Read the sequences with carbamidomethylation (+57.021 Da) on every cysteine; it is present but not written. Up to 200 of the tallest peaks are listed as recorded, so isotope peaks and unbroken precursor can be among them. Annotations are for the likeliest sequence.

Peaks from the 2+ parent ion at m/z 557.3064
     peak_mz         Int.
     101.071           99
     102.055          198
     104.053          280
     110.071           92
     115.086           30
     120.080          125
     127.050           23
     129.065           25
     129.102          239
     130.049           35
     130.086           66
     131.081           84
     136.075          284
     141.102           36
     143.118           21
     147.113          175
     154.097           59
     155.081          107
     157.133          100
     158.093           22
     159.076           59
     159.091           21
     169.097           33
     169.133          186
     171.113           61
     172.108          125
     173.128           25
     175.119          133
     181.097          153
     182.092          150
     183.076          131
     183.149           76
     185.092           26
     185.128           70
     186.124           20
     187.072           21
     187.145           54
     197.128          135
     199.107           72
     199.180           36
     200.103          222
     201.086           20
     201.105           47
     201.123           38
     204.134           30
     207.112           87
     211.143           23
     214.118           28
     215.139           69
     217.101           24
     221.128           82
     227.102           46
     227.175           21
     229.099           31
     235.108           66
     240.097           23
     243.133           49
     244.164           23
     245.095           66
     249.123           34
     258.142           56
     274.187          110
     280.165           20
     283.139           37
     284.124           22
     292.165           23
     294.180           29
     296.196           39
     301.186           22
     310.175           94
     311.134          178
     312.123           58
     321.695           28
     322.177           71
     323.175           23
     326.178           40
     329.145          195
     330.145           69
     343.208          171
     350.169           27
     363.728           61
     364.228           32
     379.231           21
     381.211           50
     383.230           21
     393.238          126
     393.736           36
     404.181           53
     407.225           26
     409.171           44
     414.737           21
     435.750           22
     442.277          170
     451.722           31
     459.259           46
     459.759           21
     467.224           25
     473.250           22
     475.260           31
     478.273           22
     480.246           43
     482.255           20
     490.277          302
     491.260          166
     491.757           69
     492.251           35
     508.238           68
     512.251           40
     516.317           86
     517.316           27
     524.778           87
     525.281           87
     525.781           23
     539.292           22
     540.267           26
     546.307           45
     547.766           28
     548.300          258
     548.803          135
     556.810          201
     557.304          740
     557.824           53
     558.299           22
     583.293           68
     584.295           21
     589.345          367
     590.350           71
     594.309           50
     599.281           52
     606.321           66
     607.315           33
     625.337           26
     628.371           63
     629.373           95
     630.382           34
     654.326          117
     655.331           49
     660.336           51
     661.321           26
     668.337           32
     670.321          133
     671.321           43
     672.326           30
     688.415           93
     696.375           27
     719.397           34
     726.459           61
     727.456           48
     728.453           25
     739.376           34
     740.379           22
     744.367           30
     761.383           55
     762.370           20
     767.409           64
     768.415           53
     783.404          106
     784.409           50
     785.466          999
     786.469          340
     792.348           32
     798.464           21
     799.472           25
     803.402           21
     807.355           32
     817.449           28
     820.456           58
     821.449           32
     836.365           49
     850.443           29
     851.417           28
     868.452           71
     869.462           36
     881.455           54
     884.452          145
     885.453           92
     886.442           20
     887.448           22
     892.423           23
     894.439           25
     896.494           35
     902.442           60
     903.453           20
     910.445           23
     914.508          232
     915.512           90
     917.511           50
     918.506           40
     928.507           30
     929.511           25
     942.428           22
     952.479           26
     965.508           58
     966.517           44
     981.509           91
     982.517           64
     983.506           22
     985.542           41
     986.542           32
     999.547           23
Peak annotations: y1 +R 175.119 | y3 +PA 343.208 | y4 +F 490.277 | y5 +V 589.345 | y6 +V 688.415 | y7 +P 785.466 | y7(2+) 393.238 | y8 +E 914.508 | y9 +A 985.542 | b2 +QA 200.103 | b3 +E 329.145 | b8 868.452 | y1-NH3 158.093 | y3-NH3 326.178 | y4-NH3 473.250 | y8-H2O 896.494 | b2-H2O 182.092 | b2-NH3 183.076 | b3-H2O 311.134 | b4-NH3 409.171 | b5-NH3 508.238 | b6-H2O 606.321 | b8-H2O 850.443 | a1 101.071 | a2 172.108 | prec-H2O(2+) 548.300 | prec(2+) 557.304 | internal PA-CO 141.102 | internal PA 169.097 | internal PV-CO 169.133 | internal PV 197.128 | internal EP-CO 199.107 | internal AE 201.086 | internal EP 227.102 | internal PVV 296.196 | immonium E 102.055 | immonium F 120.080 | b2 iso1 201.105 | y7(2+) iso1 393.736 | prec-H2O(2+) iso1 548.803 | y5 iso1 590.350 | y7 iso1 786.469 | b8 iso1 869.462 | y8 iso1 915.512 | y9 iso1 986.542
Proposed peptide: QAEPVVFPAR, high
Mods: none
Chemical formula: C51H80N14O14
Calculated monoisotopic mass: 1112.5978 Da
Precursor error: +0.4 ppm
Share of listed intensity explained: 45%
Backbone bonds with an ion: 9 of 9
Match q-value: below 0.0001
Precursor neutral mass: 1112.598 Da
Residues the ladder does not order: none
Another precursor seems to contribute: MPTLAAM[+15.9949]AYK/2 at m/z 556.78, with y1 147.113 | b2 229.099 | y2 310.175 | b3 330.145 | y3 381.211 | y5 599.281 | y6 670.321 | y7 783.404 | y8 884.452 | y9 981.509

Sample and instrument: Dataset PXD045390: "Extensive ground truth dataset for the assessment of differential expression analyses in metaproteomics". Protease: trypsin. The fragmentation method was HCD, and the measurements were made on Orbitrap Exploris 480.